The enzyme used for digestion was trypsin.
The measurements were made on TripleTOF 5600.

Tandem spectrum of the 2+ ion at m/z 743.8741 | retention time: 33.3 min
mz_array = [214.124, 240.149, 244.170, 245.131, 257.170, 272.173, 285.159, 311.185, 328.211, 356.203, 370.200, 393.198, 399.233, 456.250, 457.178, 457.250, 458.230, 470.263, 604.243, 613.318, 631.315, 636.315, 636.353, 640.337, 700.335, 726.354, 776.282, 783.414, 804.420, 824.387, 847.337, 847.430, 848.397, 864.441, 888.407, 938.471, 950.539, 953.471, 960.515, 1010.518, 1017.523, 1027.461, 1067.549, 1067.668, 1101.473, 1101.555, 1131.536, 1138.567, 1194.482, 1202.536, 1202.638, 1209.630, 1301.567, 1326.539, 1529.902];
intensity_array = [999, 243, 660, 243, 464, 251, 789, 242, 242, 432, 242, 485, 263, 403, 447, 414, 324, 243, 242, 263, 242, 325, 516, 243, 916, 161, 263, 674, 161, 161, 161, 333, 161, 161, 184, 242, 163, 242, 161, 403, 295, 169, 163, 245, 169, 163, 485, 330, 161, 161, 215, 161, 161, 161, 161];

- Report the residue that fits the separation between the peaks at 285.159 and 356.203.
  Measured gap 71.044 versus residue mass 71.037: a match to alanine (A).

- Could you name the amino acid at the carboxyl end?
  K, that is, lysine.

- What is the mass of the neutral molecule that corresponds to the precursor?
  Neutral mass = 2 × (m/z − 1.00728) = 1485.734 Da.

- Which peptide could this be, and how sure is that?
  AAAAAGGGLFPM(+15.99)PDPK (0.99)

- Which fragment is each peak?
  244.170 y(2); 456.250 y(4); 700.335 y(6); 847.430 y(7); 960.515 y(8); 1017.523 y(9); 1131.536 y(11); 1202.638 y(12); 214.124 b(3); 285.159 b(4); 356.203 b(5); 640.337 b(9); 636.353 y(6)-CH4SO; 783.414 y(7)-CH4SO; 1209.630 y(13)-CH4SO; 257.170 a(4); 457.178 int. PM(+15.99)PD

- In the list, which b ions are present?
  b3, b4, b5 and b9.